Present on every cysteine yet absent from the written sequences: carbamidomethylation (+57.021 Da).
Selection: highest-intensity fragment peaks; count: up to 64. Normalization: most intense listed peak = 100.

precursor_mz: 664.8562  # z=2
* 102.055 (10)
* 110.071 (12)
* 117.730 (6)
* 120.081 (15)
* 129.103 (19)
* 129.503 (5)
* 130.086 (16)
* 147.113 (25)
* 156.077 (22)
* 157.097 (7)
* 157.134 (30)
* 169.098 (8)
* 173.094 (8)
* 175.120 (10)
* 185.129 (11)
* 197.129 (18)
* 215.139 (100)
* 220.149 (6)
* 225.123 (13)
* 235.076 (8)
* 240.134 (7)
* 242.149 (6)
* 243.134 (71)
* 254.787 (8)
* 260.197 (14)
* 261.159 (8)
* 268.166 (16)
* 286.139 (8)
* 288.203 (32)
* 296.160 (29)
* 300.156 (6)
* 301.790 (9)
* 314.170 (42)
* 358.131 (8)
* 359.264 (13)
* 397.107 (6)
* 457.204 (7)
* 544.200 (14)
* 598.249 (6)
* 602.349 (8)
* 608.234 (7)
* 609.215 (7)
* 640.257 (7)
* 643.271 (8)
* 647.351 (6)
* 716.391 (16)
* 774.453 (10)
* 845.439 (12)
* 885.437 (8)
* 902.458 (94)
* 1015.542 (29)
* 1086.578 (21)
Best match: ELALGENNEVLK 0.99
Modifications: none
Elemental formula: C57H97N15O21
Theoretical neutral mass: 1327.6983 Da
Intensity explained: 68%
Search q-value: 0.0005
Neutral mass: 1327.698 Da
Cleavage: one end was not made by the enzyme
Residues whose order the peaks leave open: E1-L2, N8-E9
What each peak is:
ion	m/z
a2	215.139
y8	902.458
b2	243.134
b3	314.170
internal-LA-28	157.134
b3-18	296.160
y9	1015.542
y1	147.113
y10	1086.578
y1-18	129.103
y1-17	130.086
y6	716.391
y2	260.197
y3	359.264
b2-18	225.123
y7	845.439
internal-LA	185.129
a1	102.055
y8-17	885.437
y5	602.349
internal-NNEV	457.204
internal-ALG	242.149
internal-LGE	300.156

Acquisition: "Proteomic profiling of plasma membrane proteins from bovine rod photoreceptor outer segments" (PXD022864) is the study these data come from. The study covers Bos taurus and Mus musculus. Sample details: material: retina serial section; section number: 3. Proteins were digested with trypsin. Spectra were acquired by HCD fragmentation; the instrument was Q Exactive HF.